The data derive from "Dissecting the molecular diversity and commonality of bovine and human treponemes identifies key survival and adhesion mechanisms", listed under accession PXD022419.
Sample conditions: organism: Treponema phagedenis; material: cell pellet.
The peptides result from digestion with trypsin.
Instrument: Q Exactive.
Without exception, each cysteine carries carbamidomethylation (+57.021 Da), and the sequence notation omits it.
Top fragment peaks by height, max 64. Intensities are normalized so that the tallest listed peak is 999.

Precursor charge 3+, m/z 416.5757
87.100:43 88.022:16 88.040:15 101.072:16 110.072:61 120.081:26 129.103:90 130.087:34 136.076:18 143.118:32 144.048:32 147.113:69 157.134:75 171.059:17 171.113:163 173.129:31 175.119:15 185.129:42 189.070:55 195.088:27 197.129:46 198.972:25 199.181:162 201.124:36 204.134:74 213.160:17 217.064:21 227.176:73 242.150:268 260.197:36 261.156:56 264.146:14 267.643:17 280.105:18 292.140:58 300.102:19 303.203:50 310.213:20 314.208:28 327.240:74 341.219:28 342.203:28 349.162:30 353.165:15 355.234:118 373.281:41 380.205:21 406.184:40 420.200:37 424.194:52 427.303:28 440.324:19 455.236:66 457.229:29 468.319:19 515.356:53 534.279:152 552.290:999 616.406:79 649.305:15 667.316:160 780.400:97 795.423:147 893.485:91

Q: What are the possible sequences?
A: IGAILIDPGHGGK
Probability: 99%

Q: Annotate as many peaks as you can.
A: 147.11 -> y1 | 204.13 -> y2 | 261.16 -> y3 | 455.24 -> y5 | 552.29 -> y6 | 667.32 -> y7 | 780.40 -> y8 | 893.49 -> y9 | 171.11 -> b2 | 242.15 -> b3 | 355.23 -> b4 | 468.32 -> b5 | 129.10 -> y1-18 | 130.09 -> y1-17 | 380.21 -> y4-18 | 649.31 -> y7-18 | 143.12 -> a2 | 327.24 -> a4 | 440.32 -> a5 | 157.13 -> internal AI-28 | 185.13 -> internal AI | 195.09 -> internal GH | 199.18 -> internal IL-28 | 227.18 -> internal IL | 292.14 -> internal PGH | 342.20 -> internal LID | 349.16 -> internal PGHG | 406.18 -> internal PGHGG | 88.04 -> immonium D | 110.07 -> immonium H

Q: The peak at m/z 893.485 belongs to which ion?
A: m/z 893.485 is labelled y9, which refers to the last 9 residues (LIDPGHGGK), charge 1+.

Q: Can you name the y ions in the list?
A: y1, y2, y3, y5, y6, y7, y8 and y9.

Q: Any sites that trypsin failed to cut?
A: The peptide contains none.